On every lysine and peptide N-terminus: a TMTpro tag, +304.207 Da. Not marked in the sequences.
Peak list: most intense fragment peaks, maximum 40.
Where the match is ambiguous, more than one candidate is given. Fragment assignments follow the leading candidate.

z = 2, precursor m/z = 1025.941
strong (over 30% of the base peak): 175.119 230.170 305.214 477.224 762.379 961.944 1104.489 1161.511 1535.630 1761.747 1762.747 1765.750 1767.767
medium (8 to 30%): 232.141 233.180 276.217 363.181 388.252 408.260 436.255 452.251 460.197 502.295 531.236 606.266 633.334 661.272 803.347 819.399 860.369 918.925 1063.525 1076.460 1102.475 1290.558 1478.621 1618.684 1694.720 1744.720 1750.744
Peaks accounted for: {"y1": 175.119, "y2": 232.141, "y3": 363.181, "y4": 477.224, "y5": 606.266, "b1": 452.251, "y4-NH3": 460.197, "y13-NH3++": 661.272, "y15-CH4SO": 1478.621, "y16-CH4SO": 1535.630, "b3-CH4SO": 502.295, "tag ion": 305.214}
Best hit: M(+15.99)GGM(+15.99)EGPFGGGMENMGR (medium); alternatively MGGM(+15.99)EGPFGGGM(+15.99)ENMGR (very low)
The site of the modification is ambiguous.
From protein: Heterogeneous nuclear ribonucleoprotein M (HNRNPM, P52272)
Protein's organism: Homo sapiens
Precursor neutral mass: 2049.867 Da

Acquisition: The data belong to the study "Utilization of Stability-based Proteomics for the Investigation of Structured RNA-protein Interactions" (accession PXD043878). Derived from Homo sapiens. Experimental condition: strain: LNCaP; material: nuclear lysate. The peptides come from proteins digested with trypsin. Fragment spectra were generated by HCD and measured on Orbitrap Exploris 480.